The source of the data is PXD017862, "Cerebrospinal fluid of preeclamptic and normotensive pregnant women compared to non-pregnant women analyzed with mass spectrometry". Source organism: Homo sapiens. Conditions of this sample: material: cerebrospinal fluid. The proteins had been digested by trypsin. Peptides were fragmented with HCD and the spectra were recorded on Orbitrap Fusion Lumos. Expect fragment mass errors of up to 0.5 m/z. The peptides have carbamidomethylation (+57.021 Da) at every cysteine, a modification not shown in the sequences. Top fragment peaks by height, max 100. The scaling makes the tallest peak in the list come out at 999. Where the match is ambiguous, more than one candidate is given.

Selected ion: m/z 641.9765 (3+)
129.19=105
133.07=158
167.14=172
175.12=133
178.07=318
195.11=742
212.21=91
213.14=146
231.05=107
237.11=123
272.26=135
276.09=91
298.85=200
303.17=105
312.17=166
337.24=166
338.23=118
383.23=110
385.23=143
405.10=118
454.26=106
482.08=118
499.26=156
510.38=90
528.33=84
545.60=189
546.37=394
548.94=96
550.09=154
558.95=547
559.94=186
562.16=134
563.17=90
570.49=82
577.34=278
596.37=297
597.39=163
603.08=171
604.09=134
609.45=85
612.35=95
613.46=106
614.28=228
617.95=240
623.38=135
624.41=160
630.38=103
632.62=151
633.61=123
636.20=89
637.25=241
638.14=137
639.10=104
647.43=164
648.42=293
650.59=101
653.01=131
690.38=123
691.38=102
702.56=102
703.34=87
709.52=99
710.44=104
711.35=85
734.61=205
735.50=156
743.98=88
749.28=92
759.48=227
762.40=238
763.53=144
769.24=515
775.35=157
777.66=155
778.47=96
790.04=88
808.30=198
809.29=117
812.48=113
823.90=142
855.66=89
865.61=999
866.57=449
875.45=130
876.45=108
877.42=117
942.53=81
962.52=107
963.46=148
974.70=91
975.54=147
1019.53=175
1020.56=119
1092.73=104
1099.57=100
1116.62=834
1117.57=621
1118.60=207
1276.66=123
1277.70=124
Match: GHPDVAACPGSLDCALKR (prob. 99%)
Mods: only the fixed ones
Explained intensity: 37%
Taxon: Homo sapiens
Neutral mass: 1922.908 Da
Order not shown by the fragments: G1-H2, P3-D4, V5-A6, C14-L16
Interpreted peaks: 175.12 y1; 303.17 y2; 647.43 y5; 762.40 y6; 875.45 y7; 962.52 y8; 1019.53 y9; 510.38 y9^2+; 1116.62 y10; 558.95 y10^2+; 1276.66 y11; 759.48 y14^2+; 865.61 y16^2+; 195.11 b2; 577.34 b6; 648.42 b7; 808.30 b8; 167.14 a2; 636.20 p-18^3+; 763.53 y6 isotope; 809.29 b8 isotope; 1020.56 y9 isotope; 1117.57 y10 isotope